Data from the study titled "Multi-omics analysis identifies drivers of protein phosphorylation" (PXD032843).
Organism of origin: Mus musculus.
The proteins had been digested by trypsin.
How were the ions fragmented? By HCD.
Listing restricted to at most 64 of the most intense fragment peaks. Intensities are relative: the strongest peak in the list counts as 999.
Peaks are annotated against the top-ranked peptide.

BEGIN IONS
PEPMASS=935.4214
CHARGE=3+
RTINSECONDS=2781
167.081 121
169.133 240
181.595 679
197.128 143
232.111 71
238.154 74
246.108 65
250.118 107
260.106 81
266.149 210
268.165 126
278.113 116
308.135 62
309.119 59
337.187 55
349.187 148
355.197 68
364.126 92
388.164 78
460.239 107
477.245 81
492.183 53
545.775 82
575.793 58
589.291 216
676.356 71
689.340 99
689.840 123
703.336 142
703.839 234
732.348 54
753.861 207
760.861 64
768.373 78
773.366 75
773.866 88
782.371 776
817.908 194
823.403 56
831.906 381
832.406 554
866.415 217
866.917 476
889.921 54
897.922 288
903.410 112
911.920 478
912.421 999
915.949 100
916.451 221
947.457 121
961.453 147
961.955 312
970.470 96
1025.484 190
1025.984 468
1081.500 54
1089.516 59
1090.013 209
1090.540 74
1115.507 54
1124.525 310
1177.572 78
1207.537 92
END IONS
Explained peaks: [(246.11, "y3-H2O"), (268.17, "PVA internal"), (355.20, "PVAS internal"), (364.13, "S(ph)PV internal"), (388.16, "C(cam)VQ internal"), (460.24, "y5"), (492.18, "QS(ph)PV internal"), (545.78, "b7²⁺"), (589.29, "b8²⁺"), (676.36, "b4"), (703.34, "b10²⁺"), (703.84, "b10²⁺ 13C"), (753.86, "b11²⁺"), (773.37, "b12-H2O²⁺"), (773.87, "b12-H2O²⁺ 13C"), (782.37, "b12²⁺"), (831.91, "b13²⁺"), (832.41, "b13²⁺ 13C"), (903.41, "b14-NH3²⁺"), (911.92, "b14²⁺"), (912.42, "b14²⁺ 13C"), (961.45, "b15²⁺"), (961.96, "b15²⁺ 13C"), (1025.48, "b16²⁺"), (1089.52, "b17²⁺"), (1090.54, "b7"), (1177.57, "b8")]
Candidate peptides:
* (tmtpro)-QGADREESPMTGVC(cam)VQQS(ph)PVASS - almost certain, 98%
Mods: a TMTpro tag on the N-terminus, carbamidomethylation on C14 and phosphorylation on S18
Molecular formula: C104[13C]7H184N31[15N]2O45PS2
Matched intensity: 51%
Residues the ladder does not order: Q1-D4, R5-E7, P9-M10, P19-S23